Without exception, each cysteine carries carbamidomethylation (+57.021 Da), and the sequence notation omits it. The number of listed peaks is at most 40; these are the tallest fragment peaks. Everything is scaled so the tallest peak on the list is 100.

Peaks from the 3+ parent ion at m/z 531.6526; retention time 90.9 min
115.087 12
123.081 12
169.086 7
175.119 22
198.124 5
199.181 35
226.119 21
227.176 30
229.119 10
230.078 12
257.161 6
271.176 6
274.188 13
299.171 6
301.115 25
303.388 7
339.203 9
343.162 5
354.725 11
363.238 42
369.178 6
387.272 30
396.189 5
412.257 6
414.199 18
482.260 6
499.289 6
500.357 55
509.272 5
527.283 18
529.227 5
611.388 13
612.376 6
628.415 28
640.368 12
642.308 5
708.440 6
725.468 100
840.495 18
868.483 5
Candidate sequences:
1) LLLDGGAIDPQLIVR: 0.99
Modifications: none; Chemical formula: C72H125N19O21; Monoisotopic mass: 1591.9297 Da; Mass error: +3.9 ppm; Share of listed intensity explained: 81%; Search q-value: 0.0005; Protein: Elongation factor 1-alpha (tuf, Q6LXI1); Location: 27-41
Annotated peaks:
ion	m/z
y1	175.12
internal PQ-CO	198.12
a2	199.18
internal PQ	226.12
b2	227.18
internal LD	229.12
internal DGG	230.08
y2-NH3	257.16
y2	274.19
internal GGAI	299.17
internal DGGA	301.12
internal PQL	339.20
internal LDGG	343.16
y6-NH3²⁺	354.73
y6²⁺	363.24
y3	387.27
y4	500.36
y5-NH3	611.39
a7	612.38
y5	628.42
b7	640.37
y6-NH3	708.44
y6	725.47
y7	840.50
b9	868.48

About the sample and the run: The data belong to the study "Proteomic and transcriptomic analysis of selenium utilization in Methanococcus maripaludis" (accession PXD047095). The sample was obtained from Methanococcus maripaludis. Experimental condition: strain: JJ (DSM 2067); genome: CP026606; material: cells; medium: McSe medium. Cleaved with trypsin. MS/MS on Q Exactive, fragmentation by HCD.